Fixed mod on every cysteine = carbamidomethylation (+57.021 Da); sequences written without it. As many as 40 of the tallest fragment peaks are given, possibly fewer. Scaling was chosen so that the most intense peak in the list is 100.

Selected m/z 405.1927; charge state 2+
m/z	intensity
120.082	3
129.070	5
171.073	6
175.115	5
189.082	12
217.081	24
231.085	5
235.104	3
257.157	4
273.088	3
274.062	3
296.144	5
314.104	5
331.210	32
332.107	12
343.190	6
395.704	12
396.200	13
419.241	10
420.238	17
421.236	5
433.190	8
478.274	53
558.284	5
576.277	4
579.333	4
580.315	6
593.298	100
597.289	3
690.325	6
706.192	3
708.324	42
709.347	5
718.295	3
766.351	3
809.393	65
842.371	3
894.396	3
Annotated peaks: 120.082 [imm(F)]; 175.115 [y1]; 217.081 [b2]; 257.157 [y2-17]; 331.210 [y3]; 332.107 [b3]; 478.274 [y4]; 576.277 [y5-17]; 593.298 [y5]; 690.325 [y6-18]; 708.324 [y6]
Peptide matches:
1) TDDFGVR (confidence 99%)
Molecular formula: C34H52N10O13; Calculated monoisotopic mass: 808.3715 Da; Matched intensity: 56%; Protein match: Sarcosine dehydrogenase, mitochondrial (Sardh, Q99LB7); Position in protein: 245-251; Protein's organism: Mus musculus; Order taken from the database: G5-V6

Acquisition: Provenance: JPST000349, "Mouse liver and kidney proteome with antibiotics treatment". The sample comes from Mus musculus. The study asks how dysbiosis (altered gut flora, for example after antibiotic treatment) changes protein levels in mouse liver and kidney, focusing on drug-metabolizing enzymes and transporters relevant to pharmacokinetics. Protease: trypsin. Source instrument: TripleTOF 5600.